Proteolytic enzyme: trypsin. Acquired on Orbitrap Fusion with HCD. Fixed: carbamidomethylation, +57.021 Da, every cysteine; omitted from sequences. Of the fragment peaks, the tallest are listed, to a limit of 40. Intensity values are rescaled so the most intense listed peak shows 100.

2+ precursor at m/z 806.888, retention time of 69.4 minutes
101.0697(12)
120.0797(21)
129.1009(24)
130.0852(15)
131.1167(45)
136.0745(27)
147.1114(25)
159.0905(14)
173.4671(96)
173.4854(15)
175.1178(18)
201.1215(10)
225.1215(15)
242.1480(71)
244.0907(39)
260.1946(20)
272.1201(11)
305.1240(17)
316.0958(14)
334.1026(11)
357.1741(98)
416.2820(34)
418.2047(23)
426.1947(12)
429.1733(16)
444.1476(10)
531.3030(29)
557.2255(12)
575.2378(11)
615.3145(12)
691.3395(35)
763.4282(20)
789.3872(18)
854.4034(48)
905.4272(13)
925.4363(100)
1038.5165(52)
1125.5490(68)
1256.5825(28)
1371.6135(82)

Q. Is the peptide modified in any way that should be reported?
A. No, there is none to report.

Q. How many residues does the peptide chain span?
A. It has 14 residues.

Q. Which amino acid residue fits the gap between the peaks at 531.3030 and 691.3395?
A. The match is cysteine (C) with carbamidomethylation: gap 160.0365, residue mass 160.0306.

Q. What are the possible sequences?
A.
* LQDMSIAYCDGVLK | 0.99

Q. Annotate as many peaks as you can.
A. 101.0697 [immonium Q], 129.1009 [y1-H2O], 130.0852 [y1-NH3], 136.0745 [immonium Y], 147.1114 [y1], 201.1215 [int SI], 225.1215 [b2-NH3], 242.1480 [b2], 244.0907 [int QD], 260.1946 [y2], 272.1201 [int DGV], 316.0958 [int DMS-H2O], 334.1026 [int DMS], 357.1741 [b3], 416.2820 [y4], 531.3030 [y5], 575.2378 [b5], 691.3395 [y6], 854.4034 [y7], 925.4363 [y8], 1038.5165 [y9], 1125.5490 [y10], 1256.5825 [y11], 1371.6135 [y12]

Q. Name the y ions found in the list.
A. y1, y2, y4, y5, y6, y7, y8, y9, y10, y11 and y12.